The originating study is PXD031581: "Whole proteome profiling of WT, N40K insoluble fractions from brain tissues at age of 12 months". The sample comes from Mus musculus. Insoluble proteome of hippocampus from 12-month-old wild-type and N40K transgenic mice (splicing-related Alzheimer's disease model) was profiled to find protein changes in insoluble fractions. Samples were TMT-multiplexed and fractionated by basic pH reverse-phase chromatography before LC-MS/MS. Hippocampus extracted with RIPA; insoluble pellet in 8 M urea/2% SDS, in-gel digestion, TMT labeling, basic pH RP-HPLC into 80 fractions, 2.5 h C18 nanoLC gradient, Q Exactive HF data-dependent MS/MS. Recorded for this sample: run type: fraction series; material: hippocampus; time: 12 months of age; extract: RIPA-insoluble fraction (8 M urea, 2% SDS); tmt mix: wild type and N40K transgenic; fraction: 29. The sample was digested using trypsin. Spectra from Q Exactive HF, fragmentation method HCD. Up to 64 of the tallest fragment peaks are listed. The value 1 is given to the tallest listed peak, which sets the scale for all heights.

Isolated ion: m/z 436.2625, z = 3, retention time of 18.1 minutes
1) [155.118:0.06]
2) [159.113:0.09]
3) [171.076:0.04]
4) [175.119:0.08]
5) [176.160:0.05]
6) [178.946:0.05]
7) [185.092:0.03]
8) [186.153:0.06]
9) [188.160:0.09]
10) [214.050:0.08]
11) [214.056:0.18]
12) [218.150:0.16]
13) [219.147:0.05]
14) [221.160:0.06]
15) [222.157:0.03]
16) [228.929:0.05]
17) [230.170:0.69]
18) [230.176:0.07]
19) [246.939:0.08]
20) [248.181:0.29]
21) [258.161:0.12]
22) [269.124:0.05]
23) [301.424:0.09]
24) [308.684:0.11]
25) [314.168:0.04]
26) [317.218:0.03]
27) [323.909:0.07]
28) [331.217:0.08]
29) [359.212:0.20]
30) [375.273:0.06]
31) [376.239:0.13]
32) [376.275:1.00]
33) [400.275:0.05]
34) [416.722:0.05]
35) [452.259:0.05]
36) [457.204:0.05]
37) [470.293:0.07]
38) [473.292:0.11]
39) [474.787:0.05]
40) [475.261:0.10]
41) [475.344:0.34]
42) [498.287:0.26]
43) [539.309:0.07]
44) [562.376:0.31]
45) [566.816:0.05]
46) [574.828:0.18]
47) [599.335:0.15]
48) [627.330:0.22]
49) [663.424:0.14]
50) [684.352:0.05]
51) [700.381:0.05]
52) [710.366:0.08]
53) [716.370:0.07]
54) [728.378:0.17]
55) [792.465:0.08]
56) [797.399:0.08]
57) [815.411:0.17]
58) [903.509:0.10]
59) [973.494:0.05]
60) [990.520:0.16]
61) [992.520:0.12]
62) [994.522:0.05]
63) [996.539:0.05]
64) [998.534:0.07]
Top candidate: [TMT6plex]-ERETSVK[TMT6plex]
Confidence: 99%
Calculated mass: 1305.7658 Da
Precursor mass error: -0.1 ppm
Intensity explained: 50%
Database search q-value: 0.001
Protein match: LIM domain only 7 (Lmo7, A0AAQ4VMW3)
Protein's organism: Mus musculus
Measured neutral mass: 1305.766 Da
Order taken from the database: none
Identified fragments: {"376.275": "y1+", "230.170": "cleaved tag", "475.344": "y2+", "562.376": "y3+", "498.287": "b2-NH3+", "627.330": "b3-NH3+", "359.212": "b1+", "815.411": "b5-NH3+", "728.378": "b4-NH3+", "663.424": "y4+", "258.161": "b2++", "331.217": "a1+", "792.465": "y5+", "474.787": "y6++", "416.722": "b5++", "314.168": "b3-NH3++"}